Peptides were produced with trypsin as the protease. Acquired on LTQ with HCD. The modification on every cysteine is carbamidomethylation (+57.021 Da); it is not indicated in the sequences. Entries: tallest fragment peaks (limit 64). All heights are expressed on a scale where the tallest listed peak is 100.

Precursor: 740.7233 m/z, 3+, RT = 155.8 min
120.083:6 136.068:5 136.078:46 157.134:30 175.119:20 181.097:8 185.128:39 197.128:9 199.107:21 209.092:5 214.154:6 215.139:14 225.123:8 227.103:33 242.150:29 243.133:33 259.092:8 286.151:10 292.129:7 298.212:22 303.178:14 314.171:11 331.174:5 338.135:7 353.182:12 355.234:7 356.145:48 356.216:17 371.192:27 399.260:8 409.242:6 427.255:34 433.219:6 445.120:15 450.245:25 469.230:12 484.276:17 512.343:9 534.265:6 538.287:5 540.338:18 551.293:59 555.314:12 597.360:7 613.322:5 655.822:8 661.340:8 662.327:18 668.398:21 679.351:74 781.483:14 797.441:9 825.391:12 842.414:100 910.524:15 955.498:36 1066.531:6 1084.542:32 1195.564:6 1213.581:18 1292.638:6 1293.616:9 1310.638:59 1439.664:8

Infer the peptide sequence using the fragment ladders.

Neutral mass 2219.148 Da (precursor m/z 740.7233, 3+).

y ladder, starting at 19.018 for water plus a proton, read from the C-terminus:
y1 175.119: +156.101 = R
y2 303.178: +128.059 = Q
y3 450.245: +147.067 = F
y4 551.293: +101.048 = T
y5 679.351: +128.058 = Q
y6 842.414: +163.063 = Y
y7 955.498: +113.084 = L/I
y8 1084.542: +129.044 = E
y9 1213.581: +129.039 = E
y10 1310.638: +97.057 = P
How far from the last y ion to MH+? 909.52 = an open gap

b-ion series, N-terminus onward, starting at 1.007 (a proton):
b2 185.128: +184.121 = maybe A + L/I; order not shown
b3 298.212: +113.084 = L/I
b4 427.255: +129.043 = E
b5 540.338: +113.083 = L/I
b6 668.398: +128.060 = Q
b7 781.483: +113.085 = L/I
b8 910.524: +129.041 = E

These steps get as far as <184.121>LELQLEPEELYQTFQR, leaving the gaps open. Any L could be I.

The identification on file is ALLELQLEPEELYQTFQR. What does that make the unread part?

- AL: calculated 184.121, observed 184.121
Calculated mass 2219.147 Da; observed 2219.148 Da.

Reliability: secure
Fragment assignments: 842.414 [y6], 679.351 [y5], 1310.638 [y10], 551.293 [y4], 356.145 [EPE internal], 136.078 [Imm-Y], 185.128 [b2], 955.498 [y7], 427.255 [b4], 227.103 [EP internal], 243.133 [LE internal], 1084.542 [y8], 157.134 [a2], 242.150 [LQ internal], 371.192 [ELQ internal], 450.245 [y3], 298.212 [b3], 668.398 [b6], 199.107 [EP-CO internal], 175.119 [y1], 540.338 [b5], 1213.581 [y9], 662.327 [y5-NH3], 484.276 [LELQ internal], 356.216 [LLE internal], 910.524 [b8], 215.139 [LE-CO internal], 781.483 [b7], 303.178 [y2], 825.391 [y6-NH3], 353.182 [ELQ-H2O internal], 469.230 [LEPE internal], 286.151 [y2-NH3], 512.343 [a5], 1293.616 [y10-NH3], 259.092 [EE internal], 655.822 [y10^2], 399.260 [a4], 661.340 [y5-H2O], 225.123 [LE-H2O internal], 355.234 [LQL internal], 292.129 [YQ internal], 338.135 [EPE-H2O internal], 214.154 [LQ-CO internal], 1195.564 [y9-H2O], 120.083 [Imm-F], 409.242 [b4-H2O], 433.219 [y3-NH3], 1066.531 [y8-H2O], 534.265 [y4-NH3], 331.174 [y5-H2O^2], 209.092 [EP-H2O internal]